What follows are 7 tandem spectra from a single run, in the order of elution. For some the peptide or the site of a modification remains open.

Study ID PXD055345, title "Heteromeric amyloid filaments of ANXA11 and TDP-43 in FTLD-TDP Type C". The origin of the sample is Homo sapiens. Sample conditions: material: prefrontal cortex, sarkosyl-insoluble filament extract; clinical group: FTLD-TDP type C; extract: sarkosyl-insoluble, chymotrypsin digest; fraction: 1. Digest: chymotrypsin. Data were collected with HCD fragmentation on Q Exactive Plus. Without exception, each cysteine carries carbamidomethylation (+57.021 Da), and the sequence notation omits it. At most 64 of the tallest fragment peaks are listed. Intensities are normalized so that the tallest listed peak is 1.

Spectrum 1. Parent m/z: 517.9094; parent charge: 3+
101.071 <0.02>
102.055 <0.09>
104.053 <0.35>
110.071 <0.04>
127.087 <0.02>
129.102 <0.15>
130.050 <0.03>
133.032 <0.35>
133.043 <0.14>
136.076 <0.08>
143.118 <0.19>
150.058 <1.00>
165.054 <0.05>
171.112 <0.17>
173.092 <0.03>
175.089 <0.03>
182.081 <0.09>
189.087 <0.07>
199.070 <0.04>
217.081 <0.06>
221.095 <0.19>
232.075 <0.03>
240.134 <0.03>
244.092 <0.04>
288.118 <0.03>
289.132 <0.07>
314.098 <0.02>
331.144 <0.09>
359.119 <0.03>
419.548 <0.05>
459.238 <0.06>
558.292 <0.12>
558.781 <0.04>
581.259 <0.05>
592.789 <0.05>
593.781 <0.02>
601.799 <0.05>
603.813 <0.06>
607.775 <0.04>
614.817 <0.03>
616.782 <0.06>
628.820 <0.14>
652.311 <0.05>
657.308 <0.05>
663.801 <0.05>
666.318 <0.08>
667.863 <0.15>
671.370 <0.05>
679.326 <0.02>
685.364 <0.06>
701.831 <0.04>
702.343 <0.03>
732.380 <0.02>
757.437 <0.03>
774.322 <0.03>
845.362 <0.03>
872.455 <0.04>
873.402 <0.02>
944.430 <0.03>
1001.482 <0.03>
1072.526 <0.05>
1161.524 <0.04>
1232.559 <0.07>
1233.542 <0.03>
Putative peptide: not identified

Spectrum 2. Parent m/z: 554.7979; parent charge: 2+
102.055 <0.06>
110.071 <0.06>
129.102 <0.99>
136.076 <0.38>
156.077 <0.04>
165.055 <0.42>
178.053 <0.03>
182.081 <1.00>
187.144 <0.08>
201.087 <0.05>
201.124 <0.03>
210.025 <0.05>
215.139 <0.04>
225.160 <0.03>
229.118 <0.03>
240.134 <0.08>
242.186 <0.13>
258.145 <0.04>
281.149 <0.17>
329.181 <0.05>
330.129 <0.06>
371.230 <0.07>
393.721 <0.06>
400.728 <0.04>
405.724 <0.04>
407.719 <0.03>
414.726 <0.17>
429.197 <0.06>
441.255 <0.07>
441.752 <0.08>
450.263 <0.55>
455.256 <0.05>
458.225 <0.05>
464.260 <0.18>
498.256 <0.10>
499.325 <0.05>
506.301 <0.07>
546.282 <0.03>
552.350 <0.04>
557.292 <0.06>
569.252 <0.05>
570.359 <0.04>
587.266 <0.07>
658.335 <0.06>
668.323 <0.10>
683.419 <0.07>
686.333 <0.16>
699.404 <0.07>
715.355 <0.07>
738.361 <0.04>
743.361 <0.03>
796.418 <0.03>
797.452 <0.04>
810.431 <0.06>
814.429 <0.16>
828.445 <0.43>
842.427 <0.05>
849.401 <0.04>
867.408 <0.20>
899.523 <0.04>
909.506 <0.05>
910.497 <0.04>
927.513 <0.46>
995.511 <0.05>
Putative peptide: LKEKAEEVY 98%
PTMs: none
Fragment ions: 182.081 y1, 927.513 b8, 828.445 b7, 136.076 immonium Y, 867.408 y7, 464.260 b8^2, 281.149 y2, 414.726 b7^2, 242.186 b2, 498.256 y8^2, 240.134 internal KE-H2O, 699.404 b6, 371.230 b3, 810.431 b7-H2O, 330.129 internal AEE, 102.055 immonium E, 429.197 internal AEEV, 201.087 internal AE, 995.511 y8, 909.506 b8-H2O, 455.256 b8-H2O^2, 329.181 internal EKA, 499.325 b4, 458.225 internal EKAE, 849.401 y7-H2O, 899.523 a8, 552.350 b5-H2O, 405.724 b7-H2O^2, 738.361 y6, 258.145 internal KE, 570.359 b5, 546.282 prec-NH3^2, 201.124 internal EV-CO, 225.160 b2-NH3, 229.118 internal EV

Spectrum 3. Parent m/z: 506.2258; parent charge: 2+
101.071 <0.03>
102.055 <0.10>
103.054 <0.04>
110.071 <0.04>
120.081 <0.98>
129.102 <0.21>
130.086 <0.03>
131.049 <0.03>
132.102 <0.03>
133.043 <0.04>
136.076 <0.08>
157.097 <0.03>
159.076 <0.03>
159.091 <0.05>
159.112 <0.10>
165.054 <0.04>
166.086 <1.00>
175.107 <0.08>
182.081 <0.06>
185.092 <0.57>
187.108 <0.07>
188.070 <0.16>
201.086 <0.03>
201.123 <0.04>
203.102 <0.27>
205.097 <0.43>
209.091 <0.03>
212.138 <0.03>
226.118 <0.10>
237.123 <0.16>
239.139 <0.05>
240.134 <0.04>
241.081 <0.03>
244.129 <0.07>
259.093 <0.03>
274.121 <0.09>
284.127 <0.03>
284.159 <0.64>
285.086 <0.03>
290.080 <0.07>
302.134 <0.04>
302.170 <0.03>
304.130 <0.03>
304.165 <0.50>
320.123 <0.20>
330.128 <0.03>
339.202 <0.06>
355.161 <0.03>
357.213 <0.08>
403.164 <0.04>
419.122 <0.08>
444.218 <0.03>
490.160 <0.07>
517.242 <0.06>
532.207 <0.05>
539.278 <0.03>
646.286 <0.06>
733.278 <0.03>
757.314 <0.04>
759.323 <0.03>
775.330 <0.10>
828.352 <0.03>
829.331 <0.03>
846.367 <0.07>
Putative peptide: DKICEEAF 95%
PTMs: only the fixed ones
Fragment ions: 166.086 y1, 120.081 immonium F, 237.123 y2, 102.055 immonium E, 775.330 b6, 226.118 b2-H2O, 419.122 internal CEE, 357.213 b3, 490.160 internal CEEA, 846.367 b7, 244.129 b2, 339.202 b3-H2O, 646.286 b5, 517.242 b4, 532.207 internal ICEE, 403.164 internal ICE, 133.043 immonium C(cam), 757.314 b6-H2O, 829.331 b7-NH3, 828.352 b7-H2O, 330.128 internal EEA

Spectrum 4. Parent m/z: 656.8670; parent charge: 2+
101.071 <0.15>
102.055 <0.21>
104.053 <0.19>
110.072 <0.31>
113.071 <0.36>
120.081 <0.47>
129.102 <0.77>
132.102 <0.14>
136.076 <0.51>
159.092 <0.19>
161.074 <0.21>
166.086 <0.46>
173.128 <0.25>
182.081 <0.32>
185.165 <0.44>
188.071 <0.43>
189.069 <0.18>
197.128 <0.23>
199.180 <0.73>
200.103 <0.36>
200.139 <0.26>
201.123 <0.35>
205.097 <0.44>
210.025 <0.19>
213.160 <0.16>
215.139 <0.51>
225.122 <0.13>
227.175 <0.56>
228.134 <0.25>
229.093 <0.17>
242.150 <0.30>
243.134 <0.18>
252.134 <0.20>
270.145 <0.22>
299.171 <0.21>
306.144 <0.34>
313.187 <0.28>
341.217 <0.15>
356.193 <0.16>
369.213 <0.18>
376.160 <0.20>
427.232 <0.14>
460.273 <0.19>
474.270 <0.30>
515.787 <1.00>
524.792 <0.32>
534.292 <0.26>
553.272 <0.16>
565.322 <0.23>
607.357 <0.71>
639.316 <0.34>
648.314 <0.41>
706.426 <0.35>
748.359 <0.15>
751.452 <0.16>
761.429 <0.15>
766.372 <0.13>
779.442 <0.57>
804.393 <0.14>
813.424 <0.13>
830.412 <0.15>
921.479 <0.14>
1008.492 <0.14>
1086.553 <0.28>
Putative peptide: LLAKESHPATVF 90%
PTMs: none
Fragment ions: 515.787 b10-H2O^2, 199.180 a2, 779.442 b7, 227.175 b2, 120.081 immonium F, 166.086 y1, 524.792 b10^2, 110.072 immonium H, 474.270 b9^2, 1086.553 y10, 534.292 y5, 565.322 b11-H2O^2, 270.145 internal PAT, 102.055 immonium E, 252.134 internal PAT-H2O, 369.213 internal PATV, 761.429 b7-H2O

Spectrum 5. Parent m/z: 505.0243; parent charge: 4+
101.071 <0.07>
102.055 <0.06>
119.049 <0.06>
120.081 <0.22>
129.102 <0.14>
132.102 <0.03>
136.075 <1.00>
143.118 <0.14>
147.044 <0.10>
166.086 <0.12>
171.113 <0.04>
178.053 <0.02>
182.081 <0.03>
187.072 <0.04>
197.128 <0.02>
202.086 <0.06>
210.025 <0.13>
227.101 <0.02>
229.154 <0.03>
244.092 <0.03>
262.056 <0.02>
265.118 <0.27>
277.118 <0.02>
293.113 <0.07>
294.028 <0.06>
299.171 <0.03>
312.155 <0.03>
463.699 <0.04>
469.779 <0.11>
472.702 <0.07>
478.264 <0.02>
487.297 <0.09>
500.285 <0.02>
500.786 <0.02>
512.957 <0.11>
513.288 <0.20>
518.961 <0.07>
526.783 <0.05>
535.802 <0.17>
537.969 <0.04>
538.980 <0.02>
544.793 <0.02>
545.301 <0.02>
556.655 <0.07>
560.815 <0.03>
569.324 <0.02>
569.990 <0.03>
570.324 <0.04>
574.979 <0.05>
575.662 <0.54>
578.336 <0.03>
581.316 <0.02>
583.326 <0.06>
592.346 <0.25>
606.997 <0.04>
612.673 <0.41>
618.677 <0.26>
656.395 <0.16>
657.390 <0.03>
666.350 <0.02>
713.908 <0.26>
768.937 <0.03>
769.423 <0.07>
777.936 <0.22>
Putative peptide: YEGLQDKLAQIRDARGAL 99%
PTMs: none
Fragment ions: 136.075 immonium Y, 575.662 y16^3, 265.118 a2, 713.908 y13^2, 618.677 y17^3, 592.346 y11^2, 777.936 y14^2, 535.802 y10^2, 656.395 y12^2, 143.118 internal GL-CO, 487.297 y5, 518.961 y14^3, 101.071 immonium Q, 293.113 b2, 556.655 y15^3, 769.423 y14-NH3^2, 102.055 immonium E, 171.113 internal GL, 187.072 internal EG, 132.102 y1, 768.937 y14-H2O^2, 244.092 internal QD, 299.171 internal GLQ, 500.786 y9^2 isotope, 500.285 y9^2

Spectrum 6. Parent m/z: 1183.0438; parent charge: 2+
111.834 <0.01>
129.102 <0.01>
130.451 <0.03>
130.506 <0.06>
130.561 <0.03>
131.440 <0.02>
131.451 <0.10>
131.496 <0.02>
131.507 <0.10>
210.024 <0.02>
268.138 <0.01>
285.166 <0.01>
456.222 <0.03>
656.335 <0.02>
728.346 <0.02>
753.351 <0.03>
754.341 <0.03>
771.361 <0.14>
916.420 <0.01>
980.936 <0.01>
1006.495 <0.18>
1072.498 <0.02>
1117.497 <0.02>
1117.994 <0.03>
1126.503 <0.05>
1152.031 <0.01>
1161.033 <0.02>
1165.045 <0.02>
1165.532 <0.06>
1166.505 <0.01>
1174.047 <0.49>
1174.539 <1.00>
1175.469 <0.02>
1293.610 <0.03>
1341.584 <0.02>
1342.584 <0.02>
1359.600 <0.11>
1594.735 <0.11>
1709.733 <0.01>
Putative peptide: QRELEDATETADAMNREVSSL 90%
PTMs: none
Fragment ions: 1174.539 prec-NH3^2, 1174.047 prec-H2O^2, 1006.495 y9, 771.361 b6, 1594.735 y15, 1359.600 b12, 1117.994 b20^2 isotope, 753.351 b6-H2O, 1293.610 y12, 754.341 b6-NH3, 656.335 b5, 1342.584 b12-NH3, 1341.584 b12-H2O, 1117.497 b20^2, 1072.498 b9, 916.420 b16^2, 980.936 b17^2, 268.138 b2-NH3, 285.166 b2

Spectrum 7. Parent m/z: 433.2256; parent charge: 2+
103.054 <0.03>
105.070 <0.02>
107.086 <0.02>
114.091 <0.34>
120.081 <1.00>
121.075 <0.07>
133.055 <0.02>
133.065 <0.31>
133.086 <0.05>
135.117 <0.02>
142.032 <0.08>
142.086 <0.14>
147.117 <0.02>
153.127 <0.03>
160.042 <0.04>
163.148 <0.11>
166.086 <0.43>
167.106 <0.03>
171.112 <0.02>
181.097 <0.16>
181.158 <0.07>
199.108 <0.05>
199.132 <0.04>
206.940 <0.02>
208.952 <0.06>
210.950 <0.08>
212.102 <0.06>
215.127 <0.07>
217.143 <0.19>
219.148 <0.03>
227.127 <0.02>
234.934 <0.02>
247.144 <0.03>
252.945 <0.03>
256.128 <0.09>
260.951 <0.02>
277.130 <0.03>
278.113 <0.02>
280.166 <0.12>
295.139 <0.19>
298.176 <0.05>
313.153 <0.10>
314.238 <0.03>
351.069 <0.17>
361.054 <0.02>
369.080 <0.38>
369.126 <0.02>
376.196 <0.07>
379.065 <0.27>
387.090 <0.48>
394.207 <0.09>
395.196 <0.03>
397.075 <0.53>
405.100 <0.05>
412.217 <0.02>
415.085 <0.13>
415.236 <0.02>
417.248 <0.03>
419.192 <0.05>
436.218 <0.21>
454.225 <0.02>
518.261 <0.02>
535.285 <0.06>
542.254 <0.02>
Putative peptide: [Acetyl]-VNPTVFF 80% / something unlisted 20%
Fragment ions: 120.081 immonium F, 166.086 y1, 114.091 a1, 436.218 b4-H2O, 142.086 b1, 280.166 internal PTV-H2O, 313.153 y2, 256.128 b2, 394.207 y3-H2O, 535.285 b5-H2O, 298.176 internal PTV, 454.225 b4, 412.217 y3